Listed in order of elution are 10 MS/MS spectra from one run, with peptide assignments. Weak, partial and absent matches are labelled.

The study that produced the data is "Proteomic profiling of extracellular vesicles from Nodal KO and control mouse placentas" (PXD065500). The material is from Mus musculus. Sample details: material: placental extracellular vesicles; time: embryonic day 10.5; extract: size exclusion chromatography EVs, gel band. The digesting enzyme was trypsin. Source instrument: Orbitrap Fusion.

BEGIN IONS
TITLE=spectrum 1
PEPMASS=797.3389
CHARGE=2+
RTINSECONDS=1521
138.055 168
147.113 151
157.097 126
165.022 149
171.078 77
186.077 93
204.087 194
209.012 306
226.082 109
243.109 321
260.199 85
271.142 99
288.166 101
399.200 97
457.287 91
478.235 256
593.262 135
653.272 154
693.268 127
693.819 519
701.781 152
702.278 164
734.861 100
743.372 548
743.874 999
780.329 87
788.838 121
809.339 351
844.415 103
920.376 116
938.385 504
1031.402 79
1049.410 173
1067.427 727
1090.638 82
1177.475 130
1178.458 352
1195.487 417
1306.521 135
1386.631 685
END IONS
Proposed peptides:
#1 GVNQQEEDTN[+0.9840]GC[+58.0055]LK, 90%
Ion assignments: 147.113 y1 | 157.097 b2 | 243.109 internal NQ | 260.199 y2 | 271.142 b3 | 399.200 b4 | 478.235 y4 | 593.262 y5 | 653.272 y11-18(2+) | 788.838 precursor-17(2+) | 809.339 y7 | 920.376 y8-18 | 938.385 y8 | 1049.410 y9-18 | 1067.427 y9 | 1177.475 y10-18 | 1178.458 y10-17 | 1195.487 y10 | 1306.521 y11-17

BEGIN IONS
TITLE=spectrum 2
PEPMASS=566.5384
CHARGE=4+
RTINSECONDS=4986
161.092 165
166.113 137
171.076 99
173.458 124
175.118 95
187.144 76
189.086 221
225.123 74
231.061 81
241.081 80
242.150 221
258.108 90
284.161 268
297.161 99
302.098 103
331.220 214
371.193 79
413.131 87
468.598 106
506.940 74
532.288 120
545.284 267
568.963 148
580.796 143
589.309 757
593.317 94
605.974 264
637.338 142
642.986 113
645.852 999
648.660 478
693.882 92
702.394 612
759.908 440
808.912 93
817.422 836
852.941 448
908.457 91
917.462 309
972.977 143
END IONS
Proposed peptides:
#1 STLQEAN(+0.98)DILNNLKDFDRR, 40%
Ion assignments: 161.092 a2 | 166.113 y2(2+) | 171.076 b2-18 | 175.118 y1 | 189.086 b2 | 231.061 internal N(+0.98)D | 242.150 internal LQ | 258.108 internal QE | 284.161 b3-18 | 297.161 y4(2+) | 302.098 internal AN(+0.98)D | 331.220 y2 | 371.193 internal LQE | 468.598 y11(3+) | 506.940 y12(3+) | 532.288 y8(2+) | 545.284 y13(3+) | 568.963 y14(3+) | 580.796 y9-17(2+) | 589.309 y9(2+) | 593.317 y4 | 637.338 y10-17(2+) | 645.852 y10(2+) | 693.882 y11-17(2+) | 702.394 y11(2+) | 759.908 y12(2+) | 808.912 y13-17(2+) | 817.422 y13(2+) | 852.941 y14(2+) | 908.457 y15-18(2+) | 917.462 y15(2+) | 972.977 y16-17(2+)

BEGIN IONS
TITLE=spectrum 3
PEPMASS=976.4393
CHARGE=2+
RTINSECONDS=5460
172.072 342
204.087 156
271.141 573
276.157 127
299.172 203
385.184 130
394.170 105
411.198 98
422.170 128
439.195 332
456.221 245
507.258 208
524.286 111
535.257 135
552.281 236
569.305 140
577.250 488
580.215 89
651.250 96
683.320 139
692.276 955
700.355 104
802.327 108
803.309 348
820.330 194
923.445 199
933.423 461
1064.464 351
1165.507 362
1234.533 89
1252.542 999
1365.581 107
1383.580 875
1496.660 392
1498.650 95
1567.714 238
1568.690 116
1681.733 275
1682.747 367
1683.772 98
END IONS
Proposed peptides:
#1 NGVNALMSTMLQN(+0.98)GDEEK, 99%
Ion assignments: 172.072 b2 | 271.141 b3 | 276.157 y2 | 299.172 internal NAL | 385.184 b4 | 439.195 b5-17 | 456.221 b5 | 552.281 b6-17 | 569.305 b6 | 577.250 y5 | 683.320 b7-17 | 692.276 y6 | 700.355 b7 | 802.327 y7-18 | 803.309 y7-17 | 820.330 y7 | 933.423 y8 | 1064.464 y9 | 1165.507 y10 | 1234.533 y11-18 | 1252.542 y11 | 1365.581 y12-18 | 1383.580 y12 | 1496.660 y13 | 1567.714 y14 | 1681.733 y15 | 1682.747 y15+i | 1683.772 y15+2i

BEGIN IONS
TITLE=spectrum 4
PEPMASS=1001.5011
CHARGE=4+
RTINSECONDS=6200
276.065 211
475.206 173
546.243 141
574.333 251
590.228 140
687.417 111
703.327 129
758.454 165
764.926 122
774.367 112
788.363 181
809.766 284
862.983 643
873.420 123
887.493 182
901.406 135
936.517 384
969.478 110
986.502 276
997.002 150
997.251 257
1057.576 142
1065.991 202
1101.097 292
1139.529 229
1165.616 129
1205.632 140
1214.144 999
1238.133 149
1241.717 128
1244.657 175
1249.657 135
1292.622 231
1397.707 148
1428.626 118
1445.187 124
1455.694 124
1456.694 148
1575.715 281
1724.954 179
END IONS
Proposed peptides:
#1 C[+58.0055]NLKENLLKDNC[+58.0055]APESIEFPVSEAQILEARPLSSK via the M+1 peak, 90%
Ion assignments: 276.065 b2 | 687.417 y6 | 703.327 internal PESIEF | 758.454 y7 | 764.926 y14(2+) | 788.363 b13(2+) | 809.766 y22(3+) | 862.983 y16(2+) | 873.420 b7 | 887.493 y8 | 901.406 b15(2+) | 936.517 y17(2+) | 969.478 b8-17 | 986.502 b8 | 997.002 precursor-17(4+) | 997.251 precursor-17(4+)+i | 1057.576 y19(2+) | 1065.991 b18(2+) | 1101.097 y20(2+) | 1139.529 b19(2+) | 1165.616 y21(2+) | 1205.632 y22-17(2+) | 1214.144 y22(2+) | 1241.717 y11 | 1249.657 y23(2+) | 1445.187 b25(2+) | 1575.715 b13 | 1724.954 y16

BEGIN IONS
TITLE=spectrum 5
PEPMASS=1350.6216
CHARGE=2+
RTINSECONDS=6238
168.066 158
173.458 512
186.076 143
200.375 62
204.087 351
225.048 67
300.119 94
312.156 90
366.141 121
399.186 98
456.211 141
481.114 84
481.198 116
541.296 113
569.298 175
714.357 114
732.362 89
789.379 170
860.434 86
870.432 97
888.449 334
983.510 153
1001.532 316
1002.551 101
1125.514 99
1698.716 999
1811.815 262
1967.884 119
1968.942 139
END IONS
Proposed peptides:
#1 SPDVGLYGVIPEC[+58.0055]GETYQSDLAEAK via the M+1 peak, 90%
Ion assignments: 300.119 b3 | 312.156 internal PDV | 399.186 b4 | 456.211 b5 | 541.296 a6 | 569.298 b6 | 714.357 b7-18 | 732.362 b7 | 789.379 b8 | 870.432 b9-18 | 888.449 b9 | 983.510 b10-18 | 1001.532 b10 | 1002.551 b10+i | 1698.716 y15 | 1811.815 y16 | 1967.884 y18

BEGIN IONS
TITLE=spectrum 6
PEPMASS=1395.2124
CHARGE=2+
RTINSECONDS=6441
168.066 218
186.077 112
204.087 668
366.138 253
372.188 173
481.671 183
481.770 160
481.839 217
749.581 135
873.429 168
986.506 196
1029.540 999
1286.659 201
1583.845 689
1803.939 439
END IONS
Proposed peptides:
#1 NVASVC[+58.0055]LQIGYPTVASVPHSIIN[+0.9840]GYK, 45%
Ion assignments: 372.188 b4 | 873.429 b8 | 986.506 b9 | 1029.540 y9 | 1286.659 y12 | 1583.845 y15 | 1803.939 y17

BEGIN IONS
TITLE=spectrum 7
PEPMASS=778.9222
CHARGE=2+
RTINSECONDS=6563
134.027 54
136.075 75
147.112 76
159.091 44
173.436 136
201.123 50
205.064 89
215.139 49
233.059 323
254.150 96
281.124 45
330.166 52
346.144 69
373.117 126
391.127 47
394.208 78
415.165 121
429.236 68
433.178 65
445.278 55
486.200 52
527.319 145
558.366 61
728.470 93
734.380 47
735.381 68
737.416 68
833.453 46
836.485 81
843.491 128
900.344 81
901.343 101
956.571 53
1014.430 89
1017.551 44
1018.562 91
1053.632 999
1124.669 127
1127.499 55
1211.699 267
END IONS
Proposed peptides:
#1 AC[+58.0055]ISAPIN[+0.9840]GLLQVAK, 90%
Ion assignments: 147.112 y1 | 201.123 y2-17 | 205.064 a2 | 233.059 b2 | 346.144 b3 | 415.165 b4-18 | 433.178 b4 | 445.278 y4 | 486.200 b5-18 | 527.319 y10(2+) | 558.366 y5 | 728.470 y7 | 843.491 y8 | 956.571 y9 | 1053.632 y10 | 1124.669 y11 | 1211.699 y12

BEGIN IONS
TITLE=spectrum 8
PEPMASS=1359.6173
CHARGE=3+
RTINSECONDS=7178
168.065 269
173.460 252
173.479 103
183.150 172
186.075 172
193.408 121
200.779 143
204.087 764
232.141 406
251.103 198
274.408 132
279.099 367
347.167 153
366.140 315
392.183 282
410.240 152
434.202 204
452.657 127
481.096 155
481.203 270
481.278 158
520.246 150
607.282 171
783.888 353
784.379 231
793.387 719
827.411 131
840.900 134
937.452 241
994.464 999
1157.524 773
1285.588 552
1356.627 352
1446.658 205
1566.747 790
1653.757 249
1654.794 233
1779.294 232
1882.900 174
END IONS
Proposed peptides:
#1 DYLQSESC[+58.0055]SLSSEQHDITIDLSPLAQYGGSPYVSDGR via the M+1 peak, 90%
Ion assignments: 232.141 y2 | 251.103 a2 | 279.099 b2 | 347.167 y3 | 392.183 b3 | 410.240 internal PLAQ | 434.202 y4 | 520.246 b4 | 607.282 b5 | 783.888 y15(2+) | 784.379 y15(2+)+i | 793.387 y7 | 827.411 y16(2+) | 937.452 y9 | 994.464 y10 | 1157.524 y11 | 1285.588 y12 | 1356.627 y13 | 1566.747 y15

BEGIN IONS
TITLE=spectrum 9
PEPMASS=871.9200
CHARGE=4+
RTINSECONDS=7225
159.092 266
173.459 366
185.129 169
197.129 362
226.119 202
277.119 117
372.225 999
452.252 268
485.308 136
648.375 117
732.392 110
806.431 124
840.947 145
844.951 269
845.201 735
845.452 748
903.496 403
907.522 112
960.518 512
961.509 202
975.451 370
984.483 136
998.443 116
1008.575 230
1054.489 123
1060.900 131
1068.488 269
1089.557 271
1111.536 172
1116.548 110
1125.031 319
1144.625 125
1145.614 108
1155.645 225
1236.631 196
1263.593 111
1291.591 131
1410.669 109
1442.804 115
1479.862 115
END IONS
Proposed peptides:
#1 ALLDFEDKN(+0.98)GDKVMAGDEWLFEGPGTYIPQK, 70%
Ion assignments: 159.092 imm. W | 185.129 b2 | 226.119 internal PQ | 277.119 internal FE | 372.225 y3 | 452.252 y8(2+) | 485.308 y4 | 648.375 y5 | 732.392 y6-17 | 903.496 y8 | 960.518 y9 | 961.509 y9+i | 975.451 b18(2+) | 1068.488 b19(2+) | 1089.557 y10 | 1125.031 b20(2+) | 1236.631 y11 | 1291.591 b23(2+)

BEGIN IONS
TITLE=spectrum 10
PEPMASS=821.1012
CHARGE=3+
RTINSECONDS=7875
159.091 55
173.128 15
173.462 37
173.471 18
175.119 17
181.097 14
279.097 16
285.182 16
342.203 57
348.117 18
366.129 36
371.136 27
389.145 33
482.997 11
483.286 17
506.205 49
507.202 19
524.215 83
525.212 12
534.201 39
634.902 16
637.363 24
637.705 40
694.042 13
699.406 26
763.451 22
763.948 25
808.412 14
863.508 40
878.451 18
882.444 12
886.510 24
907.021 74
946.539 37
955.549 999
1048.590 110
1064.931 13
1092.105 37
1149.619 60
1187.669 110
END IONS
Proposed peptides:
#1 YN(+0.98)SWPSSLQELLRPTFPGVIR, 90%
Ion assignments: 159.091 imm. W | 175.119 y1 | 279.097 b2 | 348.117 b3-18 | 366.129 b3 | 371.136 internal N(+0.98)SW-18 | 389.145 internal N(+0.98)SW | 534.201 b4-18 | 634.902 y11(2+) | 699.406 y12(2+) | 763.451 y13(2+) | 763.948 y13(2+)+i | 863.508 y15(2+) | 878.451 b15-18(2+) | 886.510 y8 | 907.021 y16(2+) | 946.539 y17-18(2+) | 955.549 y17(2+) | 1048.590 y18(2+) | 1092.105 y19(2+) | 1149.619 y20(2+)